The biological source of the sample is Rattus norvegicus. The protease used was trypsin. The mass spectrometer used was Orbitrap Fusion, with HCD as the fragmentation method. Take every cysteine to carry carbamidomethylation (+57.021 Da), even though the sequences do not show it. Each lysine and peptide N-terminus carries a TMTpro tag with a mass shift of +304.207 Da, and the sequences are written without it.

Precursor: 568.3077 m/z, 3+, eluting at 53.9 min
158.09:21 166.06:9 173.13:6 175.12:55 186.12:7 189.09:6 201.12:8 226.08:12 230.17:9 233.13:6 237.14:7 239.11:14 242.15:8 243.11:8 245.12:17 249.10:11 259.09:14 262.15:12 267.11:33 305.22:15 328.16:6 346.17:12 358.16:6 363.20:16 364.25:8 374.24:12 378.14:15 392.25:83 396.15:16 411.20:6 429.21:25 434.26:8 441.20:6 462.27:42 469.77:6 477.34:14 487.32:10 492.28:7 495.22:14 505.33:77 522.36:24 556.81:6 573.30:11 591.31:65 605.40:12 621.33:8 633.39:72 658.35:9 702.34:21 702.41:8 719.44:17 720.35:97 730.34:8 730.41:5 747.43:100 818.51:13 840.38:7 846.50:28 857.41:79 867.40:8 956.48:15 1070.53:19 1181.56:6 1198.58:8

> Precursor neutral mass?
(m/z − 1.00728) × 3 = 1701.901 Da.

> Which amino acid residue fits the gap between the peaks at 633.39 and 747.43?
Gap: 114.04 | Match: asparagine (N) | Residue mass: 114.04

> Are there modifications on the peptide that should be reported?
No, none to report.

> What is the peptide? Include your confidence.
SLQNVHEEVTSR
P(correct): 0.99

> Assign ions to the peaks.
175.12 y1; 262.15 y2; 363.20 y3; 462.27 y4; 591.31 y5; 720.35 y6; 857.41 y7; 429.21 y7(2+); 956.48 y8; 1070.53 y9; 1198.58 y10; 392.25 b1; 505.33 b2; 633.39 b3; 747.43 b4; 846.50 b5; 492.28 b6(2+); 556.81 b7(2+); 621.33 b8(2+); 158.09 y1-NH3; 245.12 y2-NH3; 346.17 y3-NH3; 573.30 y5-H2O; 702.34 y6-H2O; 840.38 y7-NH3; 1181.56 y10-NH3; 487.32 b2-H2O; 730.41 b4-NH3; 364.25 a1; 477.34 a2; 605.40 a3; 719.44 a4; 818.51 a5; 173.13 int. VT-CO; 189.09 int. TS; 201.12 int. VT; 237.14 int. VH; 239.11 int. HE-CO; 242.15 int. LQ; 243.11 int. QN; 249.10 int. HE-H2O; 259.09 int. EE; 267.11 int. HE; 358.16 int. EEV; 378.14 int. HEE-H2O; 396.15 int. HEE; 495.22 int. VHEE; 305.22 cleaved tag

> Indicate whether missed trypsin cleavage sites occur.
No site was missed.

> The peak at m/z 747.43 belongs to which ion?
m/z 747.43 is labelled b4, which refers to the first 4 residues (SLQN), charge 1+.

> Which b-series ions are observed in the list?
b1, b2, b3, b4, b5, b6, b7 and b8.

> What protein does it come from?
Arsenite methyltransferase (As3mt, A6JHN7), residues 46 to 57.